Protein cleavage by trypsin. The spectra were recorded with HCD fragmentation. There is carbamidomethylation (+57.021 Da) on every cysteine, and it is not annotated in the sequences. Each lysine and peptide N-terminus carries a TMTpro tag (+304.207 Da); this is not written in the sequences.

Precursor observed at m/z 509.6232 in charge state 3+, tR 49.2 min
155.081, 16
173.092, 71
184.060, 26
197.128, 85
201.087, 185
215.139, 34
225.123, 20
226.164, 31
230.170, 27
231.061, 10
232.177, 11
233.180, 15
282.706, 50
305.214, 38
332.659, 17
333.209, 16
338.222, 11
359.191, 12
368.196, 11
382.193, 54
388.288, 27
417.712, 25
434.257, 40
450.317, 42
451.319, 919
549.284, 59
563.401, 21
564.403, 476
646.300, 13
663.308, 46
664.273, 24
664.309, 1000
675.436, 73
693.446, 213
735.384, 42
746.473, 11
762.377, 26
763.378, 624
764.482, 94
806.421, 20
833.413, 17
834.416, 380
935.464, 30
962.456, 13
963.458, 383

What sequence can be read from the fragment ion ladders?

The 3+ precursor ion, m/z 509.6232, has neutral mass 1525.848 Da.

With water plus a proton (19.018) as the starting point, the y ladder from the C-terminus reads:
y1 451.319: +432.301 = K(+304.21)
y2 564.403: +113.084 = L/I
y3 693.446: +129.043 = E
y4 764.482: +71.036 = A
Mass difference, last y ion to MH+: 762.37 = an open gap

b series, reading in from the N-terminus, initial value a proton (1.007):
b1 434.257: +433.250 = E with the terminal +304.21
b2 549.284: +115.027 = D
b3 664.309: +115.025 = D
b4 763.378: +99.069 = V
b5 834.416: +71.038 = A
b6 963.458: +129.042 = E
End of the b ladder to MH+ - H2O: 545.39 = a gap (could be K(+304.21) + L/I, in either order)

The peptide in the match is EDDVAELK, at 1525.848 Da by calculation. Telling L from I takes more than these masses.

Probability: 99%
Fragment annotation: int. AE-28 (173.09) | int. AE (201.09) | y1^2 (226.16) | int. DD (231.06) | y2^2 (282.71) | whole tag (305.21) | y3-18^2 (338.22) | b1 (434.26) | y1 (451.32) | b2 (549.28) | y2 (564.40) | b3-18 (646.30) | b3 (664.31) | y3-18 (675.44) | y3 (693.45) | a4 (735.38) | y4-18 (746.47) | b4 (763.38) | y4 (764.48) | a5 (806.42) | b5 (834.42) | a6 (935.46) | b6 (963.46)